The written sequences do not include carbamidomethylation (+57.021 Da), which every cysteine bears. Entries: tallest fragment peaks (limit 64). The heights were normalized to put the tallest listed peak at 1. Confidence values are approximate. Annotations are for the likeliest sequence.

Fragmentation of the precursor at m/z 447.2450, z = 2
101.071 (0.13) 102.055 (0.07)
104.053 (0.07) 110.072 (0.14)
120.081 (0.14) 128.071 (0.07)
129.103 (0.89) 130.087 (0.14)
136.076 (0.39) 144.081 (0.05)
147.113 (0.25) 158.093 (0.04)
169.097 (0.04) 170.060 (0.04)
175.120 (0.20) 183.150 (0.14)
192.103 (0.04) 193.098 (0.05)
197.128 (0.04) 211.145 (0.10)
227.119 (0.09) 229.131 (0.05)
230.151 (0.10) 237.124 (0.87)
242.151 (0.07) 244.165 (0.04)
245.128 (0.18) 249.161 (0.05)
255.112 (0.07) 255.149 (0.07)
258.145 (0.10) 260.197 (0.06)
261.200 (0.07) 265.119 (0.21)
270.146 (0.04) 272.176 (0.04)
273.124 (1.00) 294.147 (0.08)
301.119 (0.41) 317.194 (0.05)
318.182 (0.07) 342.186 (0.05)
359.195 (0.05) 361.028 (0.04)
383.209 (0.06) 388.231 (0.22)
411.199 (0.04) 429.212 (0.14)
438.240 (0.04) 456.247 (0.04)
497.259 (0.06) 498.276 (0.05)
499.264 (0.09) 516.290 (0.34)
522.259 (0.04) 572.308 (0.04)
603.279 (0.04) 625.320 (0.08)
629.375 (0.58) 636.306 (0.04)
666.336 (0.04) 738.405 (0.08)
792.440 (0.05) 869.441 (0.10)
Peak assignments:
ion	m/z
y1	175.120
y3	317.194
y4	388.231
y5	516.290
y6	629.375
y7	792.440
b2	265.119
y1-NH3	158.093
y2-NH3	229.131
y5-NH3	499.264
a2	237.124
precursor-H2O++	438.240
imm. Q	101.071
imm. Y	136.076
Call: TYLQAAAR
Probability: 0.99
Elemental formula: C39H64N12O12 | Error: -1.4 ppm | Share of listed intensity explained: 36% | Backbone bonds with an ion: 6 of 7 | Taxon: Bombyx mori | Precursor neutral mass: 892.475 Da

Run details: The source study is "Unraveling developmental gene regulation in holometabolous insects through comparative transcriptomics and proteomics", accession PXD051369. Material from Bombyx mori was analysed. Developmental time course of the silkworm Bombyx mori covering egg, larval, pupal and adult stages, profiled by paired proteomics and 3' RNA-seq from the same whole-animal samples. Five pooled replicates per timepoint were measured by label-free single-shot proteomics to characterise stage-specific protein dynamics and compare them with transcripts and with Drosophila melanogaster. The sample: material: whole animal; time: pupa, day 3 post-pupation; stage: pupa. Peptides were generated by digestion with trypsin. Mass spectrometer Orbitrap Exploris 480, fragmentation HCD.